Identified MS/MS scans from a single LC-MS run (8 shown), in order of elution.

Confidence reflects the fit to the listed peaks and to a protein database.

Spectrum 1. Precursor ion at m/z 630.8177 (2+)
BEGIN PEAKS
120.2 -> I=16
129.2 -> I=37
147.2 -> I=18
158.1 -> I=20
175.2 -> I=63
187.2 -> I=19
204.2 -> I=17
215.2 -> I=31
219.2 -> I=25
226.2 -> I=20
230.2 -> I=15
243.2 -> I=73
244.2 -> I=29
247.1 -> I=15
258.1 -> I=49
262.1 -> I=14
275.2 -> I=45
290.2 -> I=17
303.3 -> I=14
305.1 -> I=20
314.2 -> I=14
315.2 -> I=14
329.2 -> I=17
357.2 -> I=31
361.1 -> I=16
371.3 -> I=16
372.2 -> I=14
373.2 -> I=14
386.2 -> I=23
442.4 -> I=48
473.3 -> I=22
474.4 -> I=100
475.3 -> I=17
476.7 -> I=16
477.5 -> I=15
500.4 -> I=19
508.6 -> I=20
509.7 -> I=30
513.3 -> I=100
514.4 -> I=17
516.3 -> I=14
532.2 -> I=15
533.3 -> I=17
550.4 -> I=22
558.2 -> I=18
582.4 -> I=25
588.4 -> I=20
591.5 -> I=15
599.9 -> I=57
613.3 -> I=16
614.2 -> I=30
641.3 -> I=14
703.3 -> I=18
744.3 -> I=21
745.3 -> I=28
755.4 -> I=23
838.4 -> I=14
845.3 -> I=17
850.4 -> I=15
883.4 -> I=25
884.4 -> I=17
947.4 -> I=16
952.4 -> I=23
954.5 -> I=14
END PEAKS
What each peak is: 175.2 y1 +R, 303.3 y2 +K, 473.3 y4 +GL, 588.4 y5 +D, 703.3 y6 +D, 850.4 y7 +M[Oxidation], 947.4 y8 +P, 474.4 y8 2+, 509.7 y9 2+ +A, 243.2 b2 +IE, 314.2 b3 +A, 558.2 b5 +PM[Oxidation], 845.3 b8 +DDG, 158.1 y1-NH3, 215.2 a2
Peptide candidates:
1) IEAPM[Oxidation]DDGLKR (prob. 0.99)
Mods: oxidation on M5 | Formula: C52H89N15O19S | Matched intensity: 29% | Backbone bonds with an ion: 9 of 10 | Source protein: Ribosomal large subunit pseudouridine synthase C (rluC, Q8X8J3) | Measured neutral mass: 1259.621 Da

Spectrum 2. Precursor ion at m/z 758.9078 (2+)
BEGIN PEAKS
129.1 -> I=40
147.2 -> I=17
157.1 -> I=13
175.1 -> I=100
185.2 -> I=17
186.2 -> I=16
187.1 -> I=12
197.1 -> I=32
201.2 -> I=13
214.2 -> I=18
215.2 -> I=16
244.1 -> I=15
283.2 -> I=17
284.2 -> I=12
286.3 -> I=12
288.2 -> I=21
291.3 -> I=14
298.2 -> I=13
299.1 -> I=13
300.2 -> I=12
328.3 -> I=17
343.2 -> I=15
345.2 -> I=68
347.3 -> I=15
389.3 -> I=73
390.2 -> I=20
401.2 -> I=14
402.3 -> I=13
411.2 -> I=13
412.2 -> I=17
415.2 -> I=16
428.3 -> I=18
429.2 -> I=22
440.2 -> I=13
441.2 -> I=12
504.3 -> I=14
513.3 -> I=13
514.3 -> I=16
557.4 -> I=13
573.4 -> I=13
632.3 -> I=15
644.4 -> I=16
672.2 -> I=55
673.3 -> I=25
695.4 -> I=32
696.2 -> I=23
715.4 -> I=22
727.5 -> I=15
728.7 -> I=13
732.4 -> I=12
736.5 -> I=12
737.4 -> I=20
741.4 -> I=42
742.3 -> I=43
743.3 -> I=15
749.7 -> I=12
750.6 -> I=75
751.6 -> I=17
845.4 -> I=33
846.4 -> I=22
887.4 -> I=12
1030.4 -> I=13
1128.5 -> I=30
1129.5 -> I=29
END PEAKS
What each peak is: 175.1 y1 +R, 288.2 y2 +L, 389.3 y3 +T, 504.3 y4 +D, 632.3 y5 +K, 845.4 y7 +NV, 214.2 b2 +GR, 428.3 b4 +LT, 557.4 b5 +E, 672.2 b6 +D, 1128.5 b10, 157.1 y1-H2O, 197.1 b2-NH3, 411.2 b4-NH3, 390.2 y3 iso1, 673.3 b6 iso1, 846.4 y7 iso1
Peptide candidates:
1) GRLTEDNVKDTLR (prob. 0.99)
Mods: none | Formula: C62H109N21O23 | Matched intensity: 36% | Backbone bonds with an ion: 9 of 12 | Source protein: Signal recognition particle protein (ffh, P0AGD9) | Measured neutral mass: 1515.801 Da

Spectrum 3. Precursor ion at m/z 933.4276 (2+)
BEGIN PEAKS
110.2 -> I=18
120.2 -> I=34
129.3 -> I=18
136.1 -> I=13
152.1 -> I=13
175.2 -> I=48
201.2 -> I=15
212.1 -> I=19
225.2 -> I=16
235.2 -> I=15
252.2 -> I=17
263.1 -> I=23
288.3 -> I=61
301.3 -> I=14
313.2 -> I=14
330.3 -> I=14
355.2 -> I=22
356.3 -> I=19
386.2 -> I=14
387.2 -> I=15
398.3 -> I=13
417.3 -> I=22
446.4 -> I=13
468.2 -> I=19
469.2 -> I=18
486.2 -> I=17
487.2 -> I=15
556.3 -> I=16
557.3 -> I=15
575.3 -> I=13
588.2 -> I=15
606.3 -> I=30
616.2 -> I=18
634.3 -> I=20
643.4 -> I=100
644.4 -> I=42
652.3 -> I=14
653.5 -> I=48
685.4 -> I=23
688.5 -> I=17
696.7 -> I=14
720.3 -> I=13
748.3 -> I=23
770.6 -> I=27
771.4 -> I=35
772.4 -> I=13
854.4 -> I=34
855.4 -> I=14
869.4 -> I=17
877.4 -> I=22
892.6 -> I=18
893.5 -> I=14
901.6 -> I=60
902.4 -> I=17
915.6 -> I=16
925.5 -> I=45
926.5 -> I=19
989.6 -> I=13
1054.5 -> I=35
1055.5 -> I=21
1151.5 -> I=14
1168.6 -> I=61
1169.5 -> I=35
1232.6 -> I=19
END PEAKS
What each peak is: 175.2 y1 +R, 288.3 y2 +I, 417.3 y3 +E, 643.4 y5 +PE, 771.4 y6 +K, 989.6 y8 +AM[Oxidation], 1232.6 y10 +NE, 685.4 y11 2+ +H, 263.1 b2 +FD, 634.3 b5 +FSH, 748.3 b6 +N, 877.4 b7 +E, 616.2 b5-H2O, 235.2 a2, 606.3 a5, 720.3 a6, 110.2 imm. H, 644.4 y5 iso1, 772.4 y6 iso1
Peptide candidates:
1) FDFSHNEAM[Oxidation]KPEEIR (prob. 0.99)
Mods: oxidation on M9 | Formula: C81H120N22O27S | Matched intensity: 37% | Backbone bonds with an ion: 10 of 14 | Source protein: Alanine--tRNA ligase (alaS, Q8X3W8) | Measured neutral mass: 1864.841 Da

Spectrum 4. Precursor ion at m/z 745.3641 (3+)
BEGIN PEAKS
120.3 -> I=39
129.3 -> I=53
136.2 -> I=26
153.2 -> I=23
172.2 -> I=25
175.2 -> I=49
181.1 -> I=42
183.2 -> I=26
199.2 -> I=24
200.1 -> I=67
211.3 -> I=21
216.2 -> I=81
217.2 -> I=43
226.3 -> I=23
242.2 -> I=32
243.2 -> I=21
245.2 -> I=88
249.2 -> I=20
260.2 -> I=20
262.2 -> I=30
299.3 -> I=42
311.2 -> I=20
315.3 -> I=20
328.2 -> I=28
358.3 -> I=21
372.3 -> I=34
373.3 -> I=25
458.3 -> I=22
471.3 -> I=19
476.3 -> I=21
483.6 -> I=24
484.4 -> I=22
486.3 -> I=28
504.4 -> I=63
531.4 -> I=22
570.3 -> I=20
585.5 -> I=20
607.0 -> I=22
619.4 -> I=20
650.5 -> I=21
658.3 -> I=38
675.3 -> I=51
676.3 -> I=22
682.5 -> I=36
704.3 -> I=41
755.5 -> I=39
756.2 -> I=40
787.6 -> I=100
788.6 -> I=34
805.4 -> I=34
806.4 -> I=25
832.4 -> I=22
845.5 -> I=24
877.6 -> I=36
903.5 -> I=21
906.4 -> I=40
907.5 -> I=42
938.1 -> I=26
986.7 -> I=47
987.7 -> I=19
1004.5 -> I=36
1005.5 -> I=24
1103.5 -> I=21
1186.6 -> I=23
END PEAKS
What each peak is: 175.2 y1 +R, 704.3 y6, 832.4 y7 +K, 903.5 y8 +A, 1004.5 y9 +T, 1103.5 y10 +V, 682.5 y12 2+ +IM[Oxidation], 787.6 y14 2+ +PI, 216.2 b2 +SQ, 199.2 b2-NH3, 486.3 a5, 607.0 b11-H2O 2+ or y16 3+, 1005.5 y9 iso1
Peptide candidates:
1) SQSNPM[Oxidation]PIIM[Oxidation]VTAKGEEVDR (prob. 0.90)
Mods: oxidation on M6 and oxidation on M10 | Formula: C92H156N26O34S2 | Matched intensity: 24% | Backbone bonds with an ion: 9 of 19 | Source protein: DNA-binding dual transcriptional regulator OmpR (ompR, P0AA18) | Measured neutral mass: 2233.070 Da

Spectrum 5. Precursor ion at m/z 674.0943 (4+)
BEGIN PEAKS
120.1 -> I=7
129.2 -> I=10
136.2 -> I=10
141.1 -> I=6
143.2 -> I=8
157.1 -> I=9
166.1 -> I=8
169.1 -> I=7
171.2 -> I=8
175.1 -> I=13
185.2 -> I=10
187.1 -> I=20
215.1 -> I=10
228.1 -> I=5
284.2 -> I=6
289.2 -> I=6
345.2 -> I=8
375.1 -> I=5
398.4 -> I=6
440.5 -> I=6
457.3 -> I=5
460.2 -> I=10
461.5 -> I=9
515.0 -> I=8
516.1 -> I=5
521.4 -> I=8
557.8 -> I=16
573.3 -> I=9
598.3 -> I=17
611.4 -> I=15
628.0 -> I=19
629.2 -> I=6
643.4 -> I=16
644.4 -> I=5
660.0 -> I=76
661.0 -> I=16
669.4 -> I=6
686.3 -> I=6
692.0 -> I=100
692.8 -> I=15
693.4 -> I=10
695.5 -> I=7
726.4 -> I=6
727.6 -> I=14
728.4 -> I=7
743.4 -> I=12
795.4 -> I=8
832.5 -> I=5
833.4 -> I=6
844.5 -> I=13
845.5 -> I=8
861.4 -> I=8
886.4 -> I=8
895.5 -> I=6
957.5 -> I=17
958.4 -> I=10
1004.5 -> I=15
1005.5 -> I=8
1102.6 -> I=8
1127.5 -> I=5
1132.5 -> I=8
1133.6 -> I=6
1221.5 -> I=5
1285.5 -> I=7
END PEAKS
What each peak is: 175.1 y1 +R, 521.4 y4 +M[Oxidation]AK, 375.1 y6 2+ +ID, 1285.5 y10, 643.4 y10 2+, 692.0 y11 2+ +P, 727.6 y12 2+ +A, 598.3 b6, 669.4 b7 +A, 726.4 b8 +G, 886.4 b9 +C[Carbamidomethyl], 957.5 b10 +A, 1127.5 b12 +VA, 157.1 y1-H2O, 136.2 imm. Y, 958.4 b10 iso1
Peptide candidates:
1) KELAGVAGC[Carbamidomethyl]AVAIAPPEM[Oxidation]YIDM[Oxidation]AKR (prob. 0.99)
Mods: carbamidomethylation on C9, oxidation on M18 and oxidation on M22 | Formula: C116H193N31O36S3 | Matched intensity: 34% | Backbone bonds with an ion: 12 of 24 | Source protein: Triosephosphate isomerase (tpiA, P0A860) | Measured neutral mass: 2692.348 Da

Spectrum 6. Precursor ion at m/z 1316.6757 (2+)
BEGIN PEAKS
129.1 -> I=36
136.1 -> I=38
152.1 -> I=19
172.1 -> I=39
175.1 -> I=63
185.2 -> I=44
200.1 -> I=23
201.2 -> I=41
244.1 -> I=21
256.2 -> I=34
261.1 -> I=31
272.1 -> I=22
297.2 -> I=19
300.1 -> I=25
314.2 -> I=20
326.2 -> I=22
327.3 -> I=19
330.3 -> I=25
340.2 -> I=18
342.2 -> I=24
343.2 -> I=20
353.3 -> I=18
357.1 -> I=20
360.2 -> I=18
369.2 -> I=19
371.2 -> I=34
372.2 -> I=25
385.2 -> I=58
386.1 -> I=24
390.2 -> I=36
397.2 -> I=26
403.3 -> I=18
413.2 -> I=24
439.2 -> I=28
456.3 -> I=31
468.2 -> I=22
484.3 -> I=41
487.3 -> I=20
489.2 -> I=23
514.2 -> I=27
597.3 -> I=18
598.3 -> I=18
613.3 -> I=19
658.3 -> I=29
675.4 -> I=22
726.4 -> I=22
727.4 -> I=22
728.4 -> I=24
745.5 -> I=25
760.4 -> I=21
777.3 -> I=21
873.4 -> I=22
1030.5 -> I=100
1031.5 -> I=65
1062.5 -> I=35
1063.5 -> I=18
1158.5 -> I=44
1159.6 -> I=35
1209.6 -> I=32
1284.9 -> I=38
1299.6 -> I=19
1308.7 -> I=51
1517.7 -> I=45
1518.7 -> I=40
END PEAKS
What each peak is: 175.1 y1 +R, 403.3 y3 +LD, 777.3 y7, 1030.5 y10 +PGV, 1158.5 y11 +K, 1517.7 y14 +PYV, 185.2 b2 +LA, 256.2 b3 +A, 385.2 b4 +E, 484.3 b5 +V, 597.3 b6 +L, 726.4 b7 +E, 873.4 b8 +M[Oxidation], 272.1 y2-H2O, 514.2 y4-H2O, 760.4 y7-NH3, 357.1 a4, 456.3 a5, 136.1 imm. Y, 1031.5 y10 iso1, 1159.6 y11 iso1, 1518.7 y14 iso1
Peptide candidates:
1) LAAEVLEM[Oxidation]IEPYVKPGVSTGELDR (prob. 0.99)
Mods: oxidation on M8 | Formula: C116H190N28O39S | Matched intensity: 44% | Backbone bonds with an ion: 13 of 23 | Source protein: Methionine aminopeptidase (map, P0AE20) | Measured neutral mass: 2631.337 Da

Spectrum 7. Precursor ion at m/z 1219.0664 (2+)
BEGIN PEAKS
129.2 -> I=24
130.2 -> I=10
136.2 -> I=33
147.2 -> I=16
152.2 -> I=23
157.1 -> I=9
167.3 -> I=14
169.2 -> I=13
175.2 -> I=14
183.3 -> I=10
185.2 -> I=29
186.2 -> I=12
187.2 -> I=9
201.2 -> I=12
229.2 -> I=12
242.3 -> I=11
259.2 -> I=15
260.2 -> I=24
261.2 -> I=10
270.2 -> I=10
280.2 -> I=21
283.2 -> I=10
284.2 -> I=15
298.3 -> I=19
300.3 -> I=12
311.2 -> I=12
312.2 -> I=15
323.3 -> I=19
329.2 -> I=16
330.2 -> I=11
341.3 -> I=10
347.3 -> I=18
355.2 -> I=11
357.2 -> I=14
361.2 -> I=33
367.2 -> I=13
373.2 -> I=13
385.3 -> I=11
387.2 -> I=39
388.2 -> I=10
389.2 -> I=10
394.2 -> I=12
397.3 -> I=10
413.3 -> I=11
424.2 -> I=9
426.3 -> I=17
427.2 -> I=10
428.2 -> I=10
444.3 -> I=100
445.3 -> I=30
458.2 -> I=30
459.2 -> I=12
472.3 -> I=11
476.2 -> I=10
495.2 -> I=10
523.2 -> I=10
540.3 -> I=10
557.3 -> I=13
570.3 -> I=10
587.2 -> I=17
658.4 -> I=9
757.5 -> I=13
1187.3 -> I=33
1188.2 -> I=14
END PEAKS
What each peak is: 147.2 y1 +K, 260.2 y2 +L, 347.3 y3 +S, 444.3 y4 +P, 557.3 y5 +I, 757.5 y7 +SL, 259.2 b2 +[Gln->pyro-Glu]-QM[Oxidation], 387.2 b3 +Q, 458.2 b4 +A, 587.2 b5 +E, 129.2 y1-H2O, 242.3 y2-H2O, 426.3 y4-H2O, 570.3 b5-NH3, 388.2 b3 iso1, 445.3 y4 iso1, 459.2 b4 iso1
Peptide candidates:
1) [Gln->pyro-Glu]-QM[Oxidation]QAEC[Carbamidomethyl]TFTNHAFDSLIPSLK (prob. 0.99)
Mods: cyclisation to pyroglutamate on the N-terminus, oxidation on M2 and carbamidomethylation on C6 | Formula: C106H161N27O35S2 | Matched intensity: 38% | Backbone bonds with an ion: 10 of 20 | Source protein: ABC transporter arginine-binding protein 1 (artJ, P30860) | Measured neutral mass: 2436.118 Da

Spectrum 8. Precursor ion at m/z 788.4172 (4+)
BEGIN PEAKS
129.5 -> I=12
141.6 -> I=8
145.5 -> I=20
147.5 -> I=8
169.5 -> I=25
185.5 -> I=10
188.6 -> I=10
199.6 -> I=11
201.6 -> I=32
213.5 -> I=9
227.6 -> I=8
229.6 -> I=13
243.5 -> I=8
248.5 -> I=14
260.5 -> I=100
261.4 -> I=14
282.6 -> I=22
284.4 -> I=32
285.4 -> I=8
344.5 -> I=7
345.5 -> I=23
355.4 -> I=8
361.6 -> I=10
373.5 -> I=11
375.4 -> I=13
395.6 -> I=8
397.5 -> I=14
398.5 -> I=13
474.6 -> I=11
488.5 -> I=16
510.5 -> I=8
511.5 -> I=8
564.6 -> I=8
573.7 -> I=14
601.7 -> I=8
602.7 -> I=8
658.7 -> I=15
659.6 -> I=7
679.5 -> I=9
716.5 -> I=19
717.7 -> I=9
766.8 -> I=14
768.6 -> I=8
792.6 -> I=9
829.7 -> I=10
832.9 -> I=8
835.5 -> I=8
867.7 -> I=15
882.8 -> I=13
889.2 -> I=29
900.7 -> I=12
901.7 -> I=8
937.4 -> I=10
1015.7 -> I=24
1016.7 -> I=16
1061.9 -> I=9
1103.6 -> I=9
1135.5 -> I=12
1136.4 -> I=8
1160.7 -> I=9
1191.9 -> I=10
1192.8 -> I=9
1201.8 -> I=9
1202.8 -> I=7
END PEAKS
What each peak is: 147.5 y1 +K, 248.5 y2 +T, 361.6 y3 +L, 474.6 y4 +L, 602.7 y5 +K, 829.7 y7 +IN, 900.7 y8 +A, 1015.7 y9 +D, 1201.8 y11 +SV, 601.7 y11 2+, 1061.9 y19 2+, 1135.5 y20 2+ +F, 1191.9 y21 2+ +I, 832.9 y22 3+ +I, 145.5 b2 +SG, 260.5 b3 +D, 373.5 b4 +I, 488.5 b5 +D, 766.8 b14 2+, 344.5 y3-NH3, 355.4 b4-H2O, 345.5 a4, 882.8 b9 or y8-H2O, 901.7 y8 iso1, 1016.7 y9 iso1, 1202.8 y11 iso1
Peptide candidates:
1) SGDIDPAIIFHLHDTLGM[Oxidation]SVDAINKLLTK (prob. 0.99)
Mods: oxidation on M18 | Formula: C140H228N36O44S | Matched intensity: 45% | Backbone bonds with an ion: 18 of 28 | Source protein: Acetate kinase (ackA, P0A6A5) | Measured neutral mass: 3149.640 Da

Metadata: Sample source (organism): Escherichia coli. Experimental condition: material: cell pellet; medium: Mueller-Hinton II broth; time: overnight culture. Digestion: trypsin. Which instrument and fragmentation? Orbitrap Fusion Lumos and HCD. Fragment masses are of low resolution, good to about 0.5 m/z.